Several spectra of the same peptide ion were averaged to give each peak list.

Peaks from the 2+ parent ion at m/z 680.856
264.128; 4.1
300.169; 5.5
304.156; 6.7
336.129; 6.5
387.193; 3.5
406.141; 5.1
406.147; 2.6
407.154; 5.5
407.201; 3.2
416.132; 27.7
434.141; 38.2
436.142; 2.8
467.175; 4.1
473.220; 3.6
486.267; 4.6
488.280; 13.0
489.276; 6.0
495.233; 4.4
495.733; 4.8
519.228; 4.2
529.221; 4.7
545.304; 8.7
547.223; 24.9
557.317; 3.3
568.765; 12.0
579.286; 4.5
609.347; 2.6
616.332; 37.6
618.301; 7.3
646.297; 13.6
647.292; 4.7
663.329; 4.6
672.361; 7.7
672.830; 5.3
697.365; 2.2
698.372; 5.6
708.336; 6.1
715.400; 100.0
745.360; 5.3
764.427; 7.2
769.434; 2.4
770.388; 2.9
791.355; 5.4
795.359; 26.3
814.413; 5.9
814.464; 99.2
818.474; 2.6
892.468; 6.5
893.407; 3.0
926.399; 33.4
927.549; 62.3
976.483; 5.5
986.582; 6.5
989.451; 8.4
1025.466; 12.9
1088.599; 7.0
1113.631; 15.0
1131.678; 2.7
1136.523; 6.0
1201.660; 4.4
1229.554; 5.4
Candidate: C[+57.0215]SWLVVQALER [0.99]
Modifications: carbamidomethylation on C1
Backbone bonds with an ion: 7 of 10
Taxon: Zea mays
Ion assignments: y6 (715.40); y7 (814.46); y8 (927.55); b3 (434.14); y5 (616.33); b3-H2O (416.13); b4 (547.22); y9 (1113.63); b5 (646.30); y4 (488.28); a5 (618.30); y2 (304.16); y4 13C (489.28); y6-NH3 (698.37); WL internal (300.17); b6 (745.36); b4-H2O (529.22); b5 13C (647.29); SWLV internal (486.27); a4 (519.23); SWL internal (387.19); y9²⁺ (557.32); a3 (406.15)

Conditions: The specimen is from Zea mays. Fragment ions were generated by CID.